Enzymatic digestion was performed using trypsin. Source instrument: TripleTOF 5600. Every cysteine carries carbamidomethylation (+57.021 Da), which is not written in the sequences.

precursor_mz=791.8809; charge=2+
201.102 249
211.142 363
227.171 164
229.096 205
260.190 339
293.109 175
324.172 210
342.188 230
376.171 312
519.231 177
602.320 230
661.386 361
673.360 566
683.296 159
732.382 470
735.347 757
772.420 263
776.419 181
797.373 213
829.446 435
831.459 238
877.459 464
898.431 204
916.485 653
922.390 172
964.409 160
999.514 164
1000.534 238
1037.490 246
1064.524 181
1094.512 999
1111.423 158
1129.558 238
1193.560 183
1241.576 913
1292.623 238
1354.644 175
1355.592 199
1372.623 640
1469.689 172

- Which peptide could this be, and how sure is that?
  LPMFGCTDSSQVLK - 99%

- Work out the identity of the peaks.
  661.39 = y6; 776.42 = y7; 877.46 = y8; 1037.49 = y9; 1094.51 = y10; 1241.58 = y11; 1372.62 = y12; 1469.69 = y13; 735.35 = y13^2; 211.14 = b2; 342.19 = b3; 922.39 = b8; 1355.59 = y12-17; 324.17 = b3-18; 376.17 = internal PMF

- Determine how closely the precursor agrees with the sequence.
  Using the theoretical m/z of 791.8838, one obtains an error of -3.7 ppm.

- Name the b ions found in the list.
  b2, b3 and b8.

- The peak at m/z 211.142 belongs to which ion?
  For m/z 211.142, the assignment is b2: the first 2 residues (LP), charge 1+.

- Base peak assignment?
  You are looking at y10 at m/z 1094.512, which corresponds to the last 10 residues (GCTDSSQVLK), charge 1+.